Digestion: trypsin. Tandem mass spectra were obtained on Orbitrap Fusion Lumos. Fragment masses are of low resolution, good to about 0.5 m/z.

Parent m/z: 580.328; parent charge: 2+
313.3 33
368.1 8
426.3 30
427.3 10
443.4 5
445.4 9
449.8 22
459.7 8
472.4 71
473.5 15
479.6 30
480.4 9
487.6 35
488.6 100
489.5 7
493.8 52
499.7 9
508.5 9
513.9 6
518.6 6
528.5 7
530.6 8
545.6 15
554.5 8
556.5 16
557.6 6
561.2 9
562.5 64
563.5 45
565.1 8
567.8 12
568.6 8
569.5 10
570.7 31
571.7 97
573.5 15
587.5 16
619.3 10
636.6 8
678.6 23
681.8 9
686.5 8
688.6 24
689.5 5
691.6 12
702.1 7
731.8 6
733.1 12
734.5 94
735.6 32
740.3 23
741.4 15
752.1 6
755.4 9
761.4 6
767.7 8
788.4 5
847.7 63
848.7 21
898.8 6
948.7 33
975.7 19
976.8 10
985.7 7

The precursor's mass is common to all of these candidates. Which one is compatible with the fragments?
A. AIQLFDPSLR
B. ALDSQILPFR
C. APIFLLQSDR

A

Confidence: 99%
Explained peaks: b3 313.3; y6^2+ 368.1; b4 426.3; b4 iso1 427.3; y4 472.4; y4 iso1 473.5; y8^2+ 488.6; b5-NH3 556.5; b5-NH3 iso1 557.6; y5-H2O 569.5; precursor-H2O^2+ 571.7; b5 573.5; y5 587.5; b6 688.6; b6 iso1 689.5; y6 734.5; y6 iso1 735.6; b7-H2O 767.7; y7 847.7; y7 iso1 848.7; y8 975.7; y8 iso1 976.8; b9 985.7